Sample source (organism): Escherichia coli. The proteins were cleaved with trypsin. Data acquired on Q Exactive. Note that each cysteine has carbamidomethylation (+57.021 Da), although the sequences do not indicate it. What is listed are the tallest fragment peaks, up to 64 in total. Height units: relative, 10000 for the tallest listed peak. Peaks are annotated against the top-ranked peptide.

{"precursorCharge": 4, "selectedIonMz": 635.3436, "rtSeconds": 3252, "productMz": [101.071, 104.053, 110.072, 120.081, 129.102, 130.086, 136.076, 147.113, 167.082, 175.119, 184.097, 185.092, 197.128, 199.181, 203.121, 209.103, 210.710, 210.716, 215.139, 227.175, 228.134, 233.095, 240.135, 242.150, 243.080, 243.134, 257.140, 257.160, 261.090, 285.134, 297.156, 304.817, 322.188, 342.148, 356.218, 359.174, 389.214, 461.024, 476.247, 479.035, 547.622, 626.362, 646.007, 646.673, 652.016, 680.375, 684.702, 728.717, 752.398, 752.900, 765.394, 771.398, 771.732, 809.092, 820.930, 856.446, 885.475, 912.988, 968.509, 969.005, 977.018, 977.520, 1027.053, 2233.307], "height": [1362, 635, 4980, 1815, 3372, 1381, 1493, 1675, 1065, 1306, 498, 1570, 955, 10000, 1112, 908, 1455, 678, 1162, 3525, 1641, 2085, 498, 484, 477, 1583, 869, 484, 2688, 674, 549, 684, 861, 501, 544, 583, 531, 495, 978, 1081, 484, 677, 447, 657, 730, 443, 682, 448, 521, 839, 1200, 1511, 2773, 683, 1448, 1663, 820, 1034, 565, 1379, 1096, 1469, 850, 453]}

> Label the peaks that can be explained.
y1 +K 147.113 | y4 +GGQ 389.214 | y5 +S 476.247 | y9 885.475 | y14++ 752.398 | y15++ +H 820.930 | y15+++ 547.622 | y16++ +A 856.446 | y17++ +L 912.988 | y18++ +Q 977.018 | y19+++ +V 684.702 | y21+++ +EM 771.398 | y22+++ +L 809.092 | b2 +LL 227.175 | b3 +E 356.218 | y1-H2O 129.102 | y1-NH3 130.086 | y2-H2O 257.160 | y18-NH3++ 968.509 | a2 199.181 | AH internal 209.103 | LE-CO internal 215.139 | VQ internal 228.134 | EM-CO internal 233.095 | QL internal 242.150 | EM-H2O internal 243.080 | LE internal 243.134 | EM internal 261.090 | PAQ internal 297.156 | LAH internal 322.188 | MVQ internal 359.174 | Imm-Q 101.071 | Imm-M 104.053 | Imm-H 110.072 | Imm-Y 136.076 | y14++ isotope 752.900 | y21+++ isotope 771.732 | y18++ isotope 977.520

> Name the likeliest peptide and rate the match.
LLEMVQLAHLADRYPAQLSGGQK
Match confidence: high